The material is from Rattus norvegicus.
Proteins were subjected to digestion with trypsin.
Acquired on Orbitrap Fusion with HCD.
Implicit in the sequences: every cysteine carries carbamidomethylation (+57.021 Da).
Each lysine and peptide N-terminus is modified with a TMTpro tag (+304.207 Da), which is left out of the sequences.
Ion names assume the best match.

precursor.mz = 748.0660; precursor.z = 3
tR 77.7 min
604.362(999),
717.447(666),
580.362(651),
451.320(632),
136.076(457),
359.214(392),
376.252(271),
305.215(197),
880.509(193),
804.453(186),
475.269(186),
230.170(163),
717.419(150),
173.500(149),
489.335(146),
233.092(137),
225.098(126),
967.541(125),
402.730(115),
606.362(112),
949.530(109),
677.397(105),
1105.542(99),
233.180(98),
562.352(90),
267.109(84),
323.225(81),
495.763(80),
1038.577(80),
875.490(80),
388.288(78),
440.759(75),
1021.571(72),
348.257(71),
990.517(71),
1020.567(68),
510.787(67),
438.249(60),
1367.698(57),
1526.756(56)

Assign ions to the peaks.
451.320 y(1)+ +K | 580.362 y(2)+ +E | 717.419 y(3)+ +H | 359.214 y(3)++ | 804.453 y(4)+ +S | 402.730 y(4)++ | 875.490 y(5)+ +A | 438.249 y(5)++ | 990.517 y(6)+ +D | 495.763 y(6)++ | 1105.542 y(7)+ +D | 376.252 b(1)+ +A | 489.335 b(2)+ +L | 604.362 b(3)+ +D | 717.447 b(4)+ +I | 880.509 b(5)+ +Y | 967.541 b(6)+ +S | 1038.577 b(7)+ +A | 1367.698 b(10)+ +VDD | 562.352 y(2)-H2O+ | 949.530 b(6)-H2O+ | 1020.567 b(7)-H2O+ | 348.257 a(1)+ | 225.098 int. SH | 267.109 int. HE | 136.076 immonium Y | 305.215 intact tag | 1021.571 b(7)-H2O+ M+1

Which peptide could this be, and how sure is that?
ALDIYSAVDDASHEK [near certain]